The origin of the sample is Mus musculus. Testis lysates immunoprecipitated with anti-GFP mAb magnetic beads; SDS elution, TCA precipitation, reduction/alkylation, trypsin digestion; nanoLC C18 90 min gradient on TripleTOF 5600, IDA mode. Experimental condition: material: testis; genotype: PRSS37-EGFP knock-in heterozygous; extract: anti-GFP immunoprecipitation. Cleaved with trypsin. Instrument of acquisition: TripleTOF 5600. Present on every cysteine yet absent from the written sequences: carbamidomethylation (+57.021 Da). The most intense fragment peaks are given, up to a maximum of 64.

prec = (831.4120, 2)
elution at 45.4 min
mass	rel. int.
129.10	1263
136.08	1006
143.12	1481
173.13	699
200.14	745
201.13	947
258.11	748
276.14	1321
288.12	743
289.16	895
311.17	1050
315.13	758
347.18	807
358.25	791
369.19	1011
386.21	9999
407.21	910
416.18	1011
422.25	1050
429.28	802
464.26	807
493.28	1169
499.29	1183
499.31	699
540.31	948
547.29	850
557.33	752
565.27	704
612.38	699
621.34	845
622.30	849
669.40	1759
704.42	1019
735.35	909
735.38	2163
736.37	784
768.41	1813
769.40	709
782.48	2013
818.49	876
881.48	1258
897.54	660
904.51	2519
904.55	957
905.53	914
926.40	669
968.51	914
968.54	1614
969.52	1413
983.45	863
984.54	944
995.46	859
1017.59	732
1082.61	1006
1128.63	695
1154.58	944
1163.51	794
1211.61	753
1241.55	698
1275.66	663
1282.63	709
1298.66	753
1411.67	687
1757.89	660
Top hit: ADISGSM(ox)SDLGLIPGGR, 99%
Mods: oxidation on M7; Chemical formula: C68H116N20O26S; Precursor error: +0.2 ppm; Cleavages seen: 8 of 16; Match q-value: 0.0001; Protein: Cytoplasmic dynein 2 intermediate chain 1 (Dync2i1, Q8C761); Protein positions: 762-778; Species: Mus musculus; Observed mass: 1660.809 Da; Residues the ladder does not order: A1-S4, G5-M7, S8-D9, G15-R17
What each peak is: 289.16 (y3 +GGR) | 386.21 (y4 +P) | 499.29 (y5 +I) | 612.38 (y6 +L) | 669.40 (y7 +G) | 782.48 (y8 +L) | 984.54 (y10 +SD) | 1275.66 (y13 +GSM(ox)) | 1163.51 (b12) | 369.19 (y4-NH3) | 1298.66 (y14-CH4SO)